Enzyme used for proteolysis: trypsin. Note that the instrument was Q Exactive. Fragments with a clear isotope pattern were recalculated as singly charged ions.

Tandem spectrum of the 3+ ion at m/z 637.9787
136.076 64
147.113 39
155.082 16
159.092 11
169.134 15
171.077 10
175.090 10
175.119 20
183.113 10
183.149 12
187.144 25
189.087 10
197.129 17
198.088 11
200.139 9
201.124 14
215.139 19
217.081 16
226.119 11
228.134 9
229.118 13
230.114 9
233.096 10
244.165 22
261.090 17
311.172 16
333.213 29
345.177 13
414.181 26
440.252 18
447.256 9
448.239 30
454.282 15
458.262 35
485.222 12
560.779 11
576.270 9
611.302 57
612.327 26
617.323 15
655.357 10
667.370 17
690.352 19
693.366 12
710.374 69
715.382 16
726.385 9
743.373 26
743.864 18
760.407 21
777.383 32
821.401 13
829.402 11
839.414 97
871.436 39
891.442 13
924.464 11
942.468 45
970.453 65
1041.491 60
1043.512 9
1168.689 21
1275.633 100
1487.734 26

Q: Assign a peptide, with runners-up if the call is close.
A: TDKLPGMQAMEVYDSVK (99%)

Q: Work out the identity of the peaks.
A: 839.414 = y7+, 710.374 = y6+, 970.453 = y8+, 136.076 = immonium Y, 1041.491 = y9+, 611.302 = y5+, 942.468 = b9+, 871.436 = b8+, 147.113 = y1+, 458.262 = b4+, 448.239 = y4+, 333.213 = y3+, 743.373 = b7+, 612.327 = b6+, 414.181 = PGMQ internal, 440.252 = b4-H2O+, 261.090 = ME internal, 217.081 = b2+, 715.382 = a7+, 155.082 = PG internal, 201.124 = EV-CO internal, 345.177 = b3+, 821.401 = y7-H2O+, 229.118 = EV internal, 924.464 = b9-H2O+, 189.087 = a2+, 233.096 = ME-CO internal, 576.270 = y10-H2O++